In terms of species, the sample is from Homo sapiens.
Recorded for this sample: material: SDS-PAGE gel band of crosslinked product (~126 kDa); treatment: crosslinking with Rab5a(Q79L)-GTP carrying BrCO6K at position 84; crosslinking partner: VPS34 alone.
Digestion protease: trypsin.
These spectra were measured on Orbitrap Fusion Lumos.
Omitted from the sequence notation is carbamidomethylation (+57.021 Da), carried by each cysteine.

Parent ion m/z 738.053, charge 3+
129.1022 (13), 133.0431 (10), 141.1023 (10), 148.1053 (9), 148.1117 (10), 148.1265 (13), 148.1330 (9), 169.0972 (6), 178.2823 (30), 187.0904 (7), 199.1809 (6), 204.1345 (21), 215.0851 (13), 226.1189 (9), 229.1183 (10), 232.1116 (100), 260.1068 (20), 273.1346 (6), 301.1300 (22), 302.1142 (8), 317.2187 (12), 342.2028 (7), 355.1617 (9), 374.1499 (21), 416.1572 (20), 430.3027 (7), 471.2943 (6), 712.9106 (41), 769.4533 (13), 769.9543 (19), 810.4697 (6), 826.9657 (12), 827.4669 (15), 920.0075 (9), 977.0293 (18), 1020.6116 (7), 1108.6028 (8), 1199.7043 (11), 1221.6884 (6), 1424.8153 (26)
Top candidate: CVNWDLPQEAKQALELLGK
Confidence: confident
Formula: C98H158N26O30S | Calculated mass: 2211.1358 Da | Backbone bonds with an ion: 9 of 18 | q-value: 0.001 | Protein: Phosphatidylinositol 3-kinase catalytic subunit type 3 (PIK3C3, Q8NEB9) | Taxon: Homo sapiens | Order not shown by the fragments: C1-V2, P7-Q8, E9-E15, G18-K19
What each peak is: 129.10: y1-H2O, 133.04: a1, 204.13: y2, 226.12: internal-PQ, 229.12: internal-DL, 232.11: a2, 260.11: b2, 273.13: internal-NW-CO, 301.13: internal-NW, 302.11: internal-WD, 317.22: y3, 355.16: internal-PQE, 374.15: b3, 416.16: internal-NWD, 430.30: y4, 712.91: y13²⁺, 769.45: y14²⁺, 769.95: y14²⁺ isotope, 826.97: y15²⁺, 827.47: y15²⁺ isotope, 920.01: y16²⁺, 977.03: y17²⁺, 1199.70: y11, 1424.82: y13